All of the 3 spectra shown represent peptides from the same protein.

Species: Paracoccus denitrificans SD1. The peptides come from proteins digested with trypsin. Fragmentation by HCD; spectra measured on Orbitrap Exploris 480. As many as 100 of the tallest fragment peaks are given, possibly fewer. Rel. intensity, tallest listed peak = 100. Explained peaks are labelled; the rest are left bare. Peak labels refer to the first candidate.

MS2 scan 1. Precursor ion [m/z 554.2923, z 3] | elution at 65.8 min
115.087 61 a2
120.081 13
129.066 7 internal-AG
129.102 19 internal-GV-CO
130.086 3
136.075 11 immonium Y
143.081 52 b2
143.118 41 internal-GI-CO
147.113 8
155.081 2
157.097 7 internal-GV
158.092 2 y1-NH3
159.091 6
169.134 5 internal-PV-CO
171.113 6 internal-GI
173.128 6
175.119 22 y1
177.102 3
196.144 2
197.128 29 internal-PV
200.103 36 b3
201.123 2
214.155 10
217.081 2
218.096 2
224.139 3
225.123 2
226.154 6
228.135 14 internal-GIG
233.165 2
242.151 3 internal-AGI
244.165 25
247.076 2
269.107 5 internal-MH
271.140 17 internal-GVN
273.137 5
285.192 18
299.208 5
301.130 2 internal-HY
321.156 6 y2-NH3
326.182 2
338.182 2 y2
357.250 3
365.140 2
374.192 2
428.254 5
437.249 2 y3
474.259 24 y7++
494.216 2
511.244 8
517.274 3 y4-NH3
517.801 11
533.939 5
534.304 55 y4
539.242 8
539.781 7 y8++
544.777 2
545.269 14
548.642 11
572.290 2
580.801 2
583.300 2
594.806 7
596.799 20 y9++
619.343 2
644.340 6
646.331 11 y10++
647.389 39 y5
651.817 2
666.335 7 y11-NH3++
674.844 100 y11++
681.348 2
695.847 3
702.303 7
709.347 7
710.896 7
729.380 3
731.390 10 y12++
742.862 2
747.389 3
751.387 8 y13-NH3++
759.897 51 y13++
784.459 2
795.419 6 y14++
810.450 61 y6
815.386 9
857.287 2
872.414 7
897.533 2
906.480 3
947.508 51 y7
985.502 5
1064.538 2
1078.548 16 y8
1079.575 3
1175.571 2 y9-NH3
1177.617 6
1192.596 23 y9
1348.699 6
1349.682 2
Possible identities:
#1 AAGIGVNMHYLPVYR: high, 99%

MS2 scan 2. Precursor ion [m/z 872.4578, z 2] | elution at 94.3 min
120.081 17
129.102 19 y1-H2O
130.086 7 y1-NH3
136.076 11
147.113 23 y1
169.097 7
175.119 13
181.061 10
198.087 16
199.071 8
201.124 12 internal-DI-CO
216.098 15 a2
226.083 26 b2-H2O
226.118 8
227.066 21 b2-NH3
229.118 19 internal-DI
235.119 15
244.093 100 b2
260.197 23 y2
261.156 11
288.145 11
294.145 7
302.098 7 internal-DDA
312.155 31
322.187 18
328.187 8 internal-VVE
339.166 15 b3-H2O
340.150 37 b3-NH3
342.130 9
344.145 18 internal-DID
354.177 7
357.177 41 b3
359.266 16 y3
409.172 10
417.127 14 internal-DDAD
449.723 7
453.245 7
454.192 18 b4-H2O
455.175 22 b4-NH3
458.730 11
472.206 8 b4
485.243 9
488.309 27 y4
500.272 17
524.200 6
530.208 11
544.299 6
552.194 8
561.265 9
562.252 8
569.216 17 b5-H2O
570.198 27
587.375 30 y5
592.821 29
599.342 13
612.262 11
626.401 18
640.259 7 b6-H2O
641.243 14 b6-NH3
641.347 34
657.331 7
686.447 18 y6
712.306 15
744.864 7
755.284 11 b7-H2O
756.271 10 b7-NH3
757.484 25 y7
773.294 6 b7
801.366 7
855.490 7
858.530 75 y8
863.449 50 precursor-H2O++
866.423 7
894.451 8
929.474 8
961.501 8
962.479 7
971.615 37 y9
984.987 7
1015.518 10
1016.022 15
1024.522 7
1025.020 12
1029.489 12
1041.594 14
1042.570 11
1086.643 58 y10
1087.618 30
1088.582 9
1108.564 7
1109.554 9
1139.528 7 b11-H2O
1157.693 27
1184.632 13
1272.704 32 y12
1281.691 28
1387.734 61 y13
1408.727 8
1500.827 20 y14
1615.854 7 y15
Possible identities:
#1 QDIDDADITAVVEVLK: high, 99%
Apparently also in the isolation window: QDLSNAQAEGLIEHFSTVIADNGGK (3+, m/z 872.09): 261.156: y3; 561.265: y6; 961.501: y10; 1108.564: y11

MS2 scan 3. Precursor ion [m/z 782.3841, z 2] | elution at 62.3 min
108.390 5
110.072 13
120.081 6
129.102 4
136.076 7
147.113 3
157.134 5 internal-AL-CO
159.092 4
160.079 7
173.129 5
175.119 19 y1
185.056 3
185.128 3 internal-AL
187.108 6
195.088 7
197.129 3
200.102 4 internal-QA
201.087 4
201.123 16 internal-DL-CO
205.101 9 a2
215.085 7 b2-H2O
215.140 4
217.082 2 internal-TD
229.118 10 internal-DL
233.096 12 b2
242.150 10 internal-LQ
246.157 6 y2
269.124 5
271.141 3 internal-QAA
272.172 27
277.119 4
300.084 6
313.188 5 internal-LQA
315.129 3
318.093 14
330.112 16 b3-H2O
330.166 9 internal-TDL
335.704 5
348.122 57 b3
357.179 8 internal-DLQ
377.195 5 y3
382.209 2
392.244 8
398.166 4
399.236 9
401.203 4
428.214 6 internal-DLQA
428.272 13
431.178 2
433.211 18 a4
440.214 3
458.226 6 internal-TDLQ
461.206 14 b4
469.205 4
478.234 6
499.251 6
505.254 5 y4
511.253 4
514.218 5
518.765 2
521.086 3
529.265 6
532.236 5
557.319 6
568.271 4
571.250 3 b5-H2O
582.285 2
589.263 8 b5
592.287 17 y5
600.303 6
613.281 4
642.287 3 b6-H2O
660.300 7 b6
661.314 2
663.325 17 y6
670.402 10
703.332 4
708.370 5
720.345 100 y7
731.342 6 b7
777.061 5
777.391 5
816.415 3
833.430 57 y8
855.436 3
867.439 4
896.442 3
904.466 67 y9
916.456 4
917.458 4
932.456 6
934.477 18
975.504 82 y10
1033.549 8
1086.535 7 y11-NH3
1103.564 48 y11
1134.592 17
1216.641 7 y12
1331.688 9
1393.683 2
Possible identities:
#1 MTDLQAALGASQMAR: high, 99%

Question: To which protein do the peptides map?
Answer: DegT/DnrJ/EryC1/StrS aminotransferase (Pden_3557, A1B7Y3).

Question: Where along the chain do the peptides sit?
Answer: QDIDDADITAVVEVLK (7-22), MTDLQAALGASQMAR (245-259), AAGIGVNMHYLPVYR (320-334).

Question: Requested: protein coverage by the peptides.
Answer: Together they cover 46 out of 384 residues (12%).